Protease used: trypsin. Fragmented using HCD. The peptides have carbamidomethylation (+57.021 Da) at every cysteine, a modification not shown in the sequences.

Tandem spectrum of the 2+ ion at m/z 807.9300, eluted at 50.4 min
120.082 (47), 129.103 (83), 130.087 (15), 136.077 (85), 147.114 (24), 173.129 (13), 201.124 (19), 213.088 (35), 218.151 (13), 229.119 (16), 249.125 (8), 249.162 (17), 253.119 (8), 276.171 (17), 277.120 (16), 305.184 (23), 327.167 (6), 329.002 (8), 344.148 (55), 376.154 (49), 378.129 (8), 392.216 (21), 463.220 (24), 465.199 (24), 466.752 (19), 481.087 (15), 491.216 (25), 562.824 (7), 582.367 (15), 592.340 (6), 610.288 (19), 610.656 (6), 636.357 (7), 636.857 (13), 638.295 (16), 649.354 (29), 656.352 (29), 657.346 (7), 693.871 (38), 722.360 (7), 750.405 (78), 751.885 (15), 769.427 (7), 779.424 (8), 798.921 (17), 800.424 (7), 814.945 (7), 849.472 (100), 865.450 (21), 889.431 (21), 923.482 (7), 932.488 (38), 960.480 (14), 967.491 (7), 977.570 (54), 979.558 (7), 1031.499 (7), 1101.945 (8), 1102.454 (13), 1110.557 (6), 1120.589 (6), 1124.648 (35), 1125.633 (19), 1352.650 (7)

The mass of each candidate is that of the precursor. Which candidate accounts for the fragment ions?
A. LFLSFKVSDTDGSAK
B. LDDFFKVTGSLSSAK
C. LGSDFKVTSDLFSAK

It is B, LDDFFKVTGSLSSAK. b and y ions that find a matching peak: 3 for A, 18 for B and 4 for C.

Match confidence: 0.99
Ion assignments:
  147.114 y1
  218.151 y2
  305.184 y3
  392.216 y4
  592.340 y6
  649.354 y7
  750.405 y8
  849.472 y9
  977.570 y10
  1124.648 y11
  562.824 y11++
  636.357 y12++
  693.871 y13++
  229.119 b2
  344.148 b3
  491.216 b4
  865.450 b7
  1110.557 b10
  129.103 y1-H2O
  130.087 y1-NH3
  201.124 a2
  463.220 a4
  798.921 parent-H2O++
  276.171 int FK
  378.129 int DDF
  120.082 F immonium